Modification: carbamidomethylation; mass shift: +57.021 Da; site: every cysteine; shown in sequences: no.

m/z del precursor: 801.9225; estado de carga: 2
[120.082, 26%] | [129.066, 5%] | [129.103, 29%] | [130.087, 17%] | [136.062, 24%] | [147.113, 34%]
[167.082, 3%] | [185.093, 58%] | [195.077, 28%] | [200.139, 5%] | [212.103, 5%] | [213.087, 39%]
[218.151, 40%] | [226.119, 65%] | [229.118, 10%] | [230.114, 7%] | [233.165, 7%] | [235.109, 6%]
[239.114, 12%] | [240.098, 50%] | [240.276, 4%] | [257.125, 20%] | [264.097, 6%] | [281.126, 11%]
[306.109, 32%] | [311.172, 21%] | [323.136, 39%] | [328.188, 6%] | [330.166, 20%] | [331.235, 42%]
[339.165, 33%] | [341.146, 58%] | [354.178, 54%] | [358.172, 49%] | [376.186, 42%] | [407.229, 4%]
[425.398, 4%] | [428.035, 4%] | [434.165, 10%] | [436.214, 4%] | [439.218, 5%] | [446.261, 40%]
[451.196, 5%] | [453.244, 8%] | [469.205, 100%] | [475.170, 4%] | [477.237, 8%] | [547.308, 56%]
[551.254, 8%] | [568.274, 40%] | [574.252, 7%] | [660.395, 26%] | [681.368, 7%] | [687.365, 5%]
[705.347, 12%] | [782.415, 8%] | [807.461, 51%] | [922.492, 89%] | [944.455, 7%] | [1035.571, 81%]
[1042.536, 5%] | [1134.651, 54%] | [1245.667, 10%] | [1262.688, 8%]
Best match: DPQQVLDFLTDLAK (0.99)
Modified residues: none
Chemical formula: C72H115N17O24
Theoretical neutral mass: 1601.8301 Da
Bond coverage: 12 of 13
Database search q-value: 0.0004
Residues the ladder does not order: D1-P2
What each peak is: 120.08 = immonium F, 129.10 = y1-H2O+, 130.09 = y1-NH3+, 147.11 = y1+, 185.09 = a2+, 195.08 = b2-H2O+, 200.14 = y2-H2O+, 213.09 = b2+, 218.15 = y2+, 226.12 = int PQ, 229.12 = int LD, 257.13 = int QQ, 323.14 = b3-H2O+, 328.19 = int VLD, 330.17 = int LTD, 331.24 = y3+, 341.15 = b3+, 354.18 = int PQQ, 376.19 = int LDF, 446.26 = y4+, 451.20 = b4-H2O+, 453.24 = int PQQV, 469.21 = b4+, 477.24 = int DFLT, 547.31 = y5+, 551.25 = b5-NH3+, 568.27 = b5+, 660.40 = y6+, 681.37 = b6+, 687.37 = y12-NH3++, 807.46 = y7+, 922.49 = y8+, 1035.57 = y9+, 1134.65 = y10+, 1245.67 = y11-NH3+, 1262.69 = y11+

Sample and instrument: Runs appear to be phosphoproteomic analyses (HAMMOC phosphopeptide enrichment) of Klebsiella pneumoniae and a magA-related sample. Phosphopeptide enrichment by HAMMOC; proteomics LC-MS/MS processed with MaxQuant. Protease for the digest: trypsin.